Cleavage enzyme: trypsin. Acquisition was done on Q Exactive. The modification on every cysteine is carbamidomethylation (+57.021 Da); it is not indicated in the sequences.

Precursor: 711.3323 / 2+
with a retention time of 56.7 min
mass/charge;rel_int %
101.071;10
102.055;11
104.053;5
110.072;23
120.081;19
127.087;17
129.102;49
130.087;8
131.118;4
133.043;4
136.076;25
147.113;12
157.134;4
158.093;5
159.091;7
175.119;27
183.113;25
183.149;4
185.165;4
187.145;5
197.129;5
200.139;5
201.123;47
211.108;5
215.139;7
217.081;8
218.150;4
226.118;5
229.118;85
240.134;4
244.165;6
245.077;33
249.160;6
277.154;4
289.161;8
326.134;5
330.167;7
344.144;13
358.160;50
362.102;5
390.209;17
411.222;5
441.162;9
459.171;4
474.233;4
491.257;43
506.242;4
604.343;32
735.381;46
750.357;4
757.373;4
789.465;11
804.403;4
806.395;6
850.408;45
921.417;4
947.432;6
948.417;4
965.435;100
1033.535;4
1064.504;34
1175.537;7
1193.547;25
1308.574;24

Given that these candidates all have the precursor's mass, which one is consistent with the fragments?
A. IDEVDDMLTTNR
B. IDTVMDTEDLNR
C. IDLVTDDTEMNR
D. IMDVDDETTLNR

A fits best. Ion matches (b and y): 13 for A, 6 for B, 5 for C and 4 for D.

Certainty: 0.99
Peak annotations: y1 175.119, y2 289.161, y3 390.209, y4 491.257, y5 604.343, y6 735.381, y7 850.408, y8 965.435, y9 1064.504, y10 1193.547, y11 1308.574, b2 229.118, b3 358.160, y1-NH3 158.093, y4-NH3 474.233, y8-H2O 947.432, y8-NH3 948.417, y10-H2O 1175.537, b2-H2O 211.108, a2 201.123, a3 330.167, int. LT-CO 187.145, int. LT-H2O 197.129, int. LT 215.139, int. DE-CO 217.081, int. DE 245.077, int. DEV-H2O 326.134, int. DEV 344.144, int. DDM 362.102, int. DEVD 459.171, Imm-E 102.055, Imm-M 104.053